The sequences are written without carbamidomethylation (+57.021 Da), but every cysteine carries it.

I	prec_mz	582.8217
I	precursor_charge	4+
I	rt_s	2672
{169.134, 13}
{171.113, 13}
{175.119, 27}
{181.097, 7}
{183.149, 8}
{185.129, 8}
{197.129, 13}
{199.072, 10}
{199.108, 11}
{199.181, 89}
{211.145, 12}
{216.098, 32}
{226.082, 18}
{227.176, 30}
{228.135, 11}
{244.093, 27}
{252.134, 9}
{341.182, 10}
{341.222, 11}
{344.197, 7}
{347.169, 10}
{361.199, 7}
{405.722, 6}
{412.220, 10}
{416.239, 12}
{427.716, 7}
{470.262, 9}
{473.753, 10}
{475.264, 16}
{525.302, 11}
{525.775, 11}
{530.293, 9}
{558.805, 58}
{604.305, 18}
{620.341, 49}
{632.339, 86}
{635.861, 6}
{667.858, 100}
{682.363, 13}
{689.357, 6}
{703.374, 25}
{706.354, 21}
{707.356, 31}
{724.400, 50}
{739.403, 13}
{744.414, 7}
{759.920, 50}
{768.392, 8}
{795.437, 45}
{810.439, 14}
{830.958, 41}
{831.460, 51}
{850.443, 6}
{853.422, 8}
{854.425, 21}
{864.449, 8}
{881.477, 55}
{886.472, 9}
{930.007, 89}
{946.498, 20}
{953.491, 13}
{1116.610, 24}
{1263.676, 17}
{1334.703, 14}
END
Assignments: 175.119 (y1 +R) | 347.169 (y3 +GD) | 475.264 (y4 +K) | 604.305 (y5 +E) | 703.374 (y6 +V) | 416.239 (y7++ +K) | 946.498 (y8 +D) | 473.753 (y8++) | 530.293 (y9++ +L) | 1116.610 (y10 +G) | 558.805 (y10++) | 1263.676 (y11 +F) | 632.339 (y11++) | 1334.703 (y12 +A) | 667.858 (y12++) | 724.400 (y13++ +L) | 759.920 (y14++ +A) | 795.437 (y15++ +A) | 830.958 (y16++ +A) | 930.007 (y18++ +PT) | 620.341 (y18+++) | 227.176 (b2 +II) | 341.222 (b3 +N) | 470.262 (b4 +E) | 739.403 (b7 +PTA) | 810.439 (b8 +A) | 881.477 (b9 +A) | 864.449 (b9-NH3) | 199.181 (a2) | 171.113 (internal GL) | 181.097 (internal PT-H2O) | 185.129 (internal AL) | 199.108 (internal PT) | 216.098 (internal NE-CO) | 226.082 (internal NE-H2O) | 228.135 (internal IN) | 244.093 (internal NE) | 341.182 (internal PTAA) | 412.220 (internal PTAAA) | 525.302 (internal PTAAAL) | 831.460 (y16++ iso1)
Best hit: IINEPTAAALAFGLDKVEKGDR (prob. 99%)
Precursor error: +3.9 ppm
From protein: Chaperone protein DnaK (dnaK, A0A0J5XDH5)

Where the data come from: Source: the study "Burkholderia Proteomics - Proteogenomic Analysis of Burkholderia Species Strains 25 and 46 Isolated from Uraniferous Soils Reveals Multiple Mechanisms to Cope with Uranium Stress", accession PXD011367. Taxonomy: Burkholderia sp. H5.7(2011). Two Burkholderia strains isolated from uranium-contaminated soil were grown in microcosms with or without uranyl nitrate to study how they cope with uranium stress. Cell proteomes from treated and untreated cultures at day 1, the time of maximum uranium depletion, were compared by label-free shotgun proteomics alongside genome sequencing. Experimental condition: strain: SRS-46; genome: SAMN08567954; material: cells; treatment: untreated (no uranium); dose: 0 µM uranium; time: 1 day; medium: 4 M medium with 0.04% yeast extract. Proteins were proteolysed with trypsin. The peptides were measured on Q Exactive.